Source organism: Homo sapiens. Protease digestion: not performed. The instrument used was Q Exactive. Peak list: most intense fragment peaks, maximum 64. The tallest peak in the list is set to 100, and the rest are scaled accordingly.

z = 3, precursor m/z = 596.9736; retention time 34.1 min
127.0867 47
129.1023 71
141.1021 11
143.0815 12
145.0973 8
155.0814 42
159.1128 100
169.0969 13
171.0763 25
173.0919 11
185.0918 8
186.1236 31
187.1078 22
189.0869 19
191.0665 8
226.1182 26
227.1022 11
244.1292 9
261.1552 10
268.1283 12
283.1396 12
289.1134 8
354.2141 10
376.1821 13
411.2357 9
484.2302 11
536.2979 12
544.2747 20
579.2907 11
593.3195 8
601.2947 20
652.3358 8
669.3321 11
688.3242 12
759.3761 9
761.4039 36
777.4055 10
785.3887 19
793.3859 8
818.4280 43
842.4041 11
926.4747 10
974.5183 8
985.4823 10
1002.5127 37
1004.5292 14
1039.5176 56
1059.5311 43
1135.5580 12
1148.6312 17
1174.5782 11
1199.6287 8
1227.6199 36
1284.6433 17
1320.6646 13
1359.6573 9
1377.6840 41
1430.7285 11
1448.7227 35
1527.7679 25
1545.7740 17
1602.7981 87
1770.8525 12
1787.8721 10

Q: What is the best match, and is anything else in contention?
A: SVGPAGPRGPAGPSGPAGKDG (0.99)

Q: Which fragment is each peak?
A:
a2: 159.1128
y19: 1602.7981
internal GP-CO: 127.0867
internal GP: 155.0814
y16: 1377.6840
b15-H2O: 1227.6199
b9-H2O: 761.4039
y17: 1448.7227
internal GK: 186.1236
b3-H2O: 226.1182
y18-H2O: 1527.7679
b2: 187.1078
y7: 601.2947
y6: 544.2747
y18: 1545.7740
b12: 1004.5292
y15: 1320.6646
b2-H2O: 169.0969
y4: 376.1821
internal GPAG: 283.1396
internal PAGPRG: 536.2979
y8: 688.3242
y10: 842.4041
internal PAGK: 354.2141
b3: 244.1292
y2: 191.0665
internal PS: 185.0918
y19-NH3++: 793.3859

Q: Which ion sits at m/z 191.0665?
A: For m/z 191.0665, the assignment is y2: the last 2 residues (DG), charge 1+.

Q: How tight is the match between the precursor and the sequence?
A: The theoretical value, m/z 596.9711, yields a relative error of +4.2 ppm.

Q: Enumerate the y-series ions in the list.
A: y2, y4, y6, y7, y8, y10, y15, y16, y17, y18 and y19.